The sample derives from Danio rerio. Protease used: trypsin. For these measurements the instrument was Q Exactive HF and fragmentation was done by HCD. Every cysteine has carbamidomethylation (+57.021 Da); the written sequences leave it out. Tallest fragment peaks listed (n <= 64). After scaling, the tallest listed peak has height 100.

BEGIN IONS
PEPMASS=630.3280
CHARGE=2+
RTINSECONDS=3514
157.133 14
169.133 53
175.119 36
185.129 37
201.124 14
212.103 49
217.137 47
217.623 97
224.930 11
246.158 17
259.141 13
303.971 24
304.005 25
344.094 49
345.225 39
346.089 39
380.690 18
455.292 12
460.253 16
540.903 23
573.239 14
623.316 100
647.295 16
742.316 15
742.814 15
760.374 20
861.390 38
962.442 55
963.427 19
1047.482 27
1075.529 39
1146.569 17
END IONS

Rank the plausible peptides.
- IALTDVDEEVR (99%)

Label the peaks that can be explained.
157.133: a2
175.119: y1
185.129: b2
647.295: y5
861.390: y7
962.442: y8
1075.529: y9
1146.569: y10

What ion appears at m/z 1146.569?
The peak at m/z 1146.569 is assigned to y10, which represents the last 10 residues (ALTDVDEEVR), charge 1+.

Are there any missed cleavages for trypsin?
None were missed.